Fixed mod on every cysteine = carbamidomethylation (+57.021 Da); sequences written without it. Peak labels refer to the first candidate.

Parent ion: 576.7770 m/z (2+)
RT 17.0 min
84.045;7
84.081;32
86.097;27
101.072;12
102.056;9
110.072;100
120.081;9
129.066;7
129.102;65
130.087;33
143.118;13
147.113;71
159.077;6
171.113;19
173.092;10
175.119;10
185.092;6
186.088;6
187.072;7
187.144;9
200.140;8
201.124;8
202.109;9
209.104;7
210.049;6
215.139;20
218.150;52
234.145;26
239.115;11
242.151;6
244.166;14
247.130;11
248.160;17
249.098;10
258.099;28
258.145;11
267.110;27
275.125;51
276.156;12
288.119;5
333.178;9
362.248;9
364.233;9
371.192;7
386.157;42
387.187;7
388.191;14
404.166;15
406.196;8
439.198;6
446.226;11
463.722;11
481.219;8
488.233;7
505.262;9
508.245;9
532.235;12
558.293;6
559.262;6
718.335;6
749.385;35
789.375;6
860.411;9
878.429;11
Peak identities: 84.045 [imm E-H2O]; 84.081 [imm K-NH3]; 102.056 [imm E]; 110.072 [imm H]; 120.081 [imm F]; 129.102 [y1-H2O]; 130.087 [y1-NH3]; 147.113 [y1]; 159.077 [int. AD-CO]; 173.092 [int. TA]; 187.072 [int. AD]; 200.140 [y2-H2O]; 201.124 [y2-NH3]; 218.150 [y2]; 239.115 [int. HE-CO]; 247.130 [a2]; 249.098 [int. HE-H2O]; 267.110 [int. HE]; 275.125 [b2]; 288.119 [int. TAD]; 333.178 [y3]; 386.157 [b3-H2O]; 387.187 [y4-NH3]; 404.166 [b3]; 488.233 [y5-NH3]; 505.262 [y5]; 508.245 [y9++]; 749.385 [y7]; 860.411 [y8-H2O]; 878.429 [y8]
ID: HHEPFTADAK - 0.99
Formula: C51H73N15O16; Precursor mass error: +3.0 ppm; Intensity explained: 64%; Bond coverage: 7 of 9; Precursor neutral mass: 1151.539 Da; Residues the ladder does not order: P4-F5, T6-A7

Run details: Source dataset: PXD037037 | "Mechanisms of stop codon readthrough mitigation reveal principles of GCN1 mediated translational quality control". The study's record names Caenorhabditis elegans and Homo sapiens. Peptides were generated by digestion with trypsin. How were the spectra acquired? On Q Exactive HF, using HCD.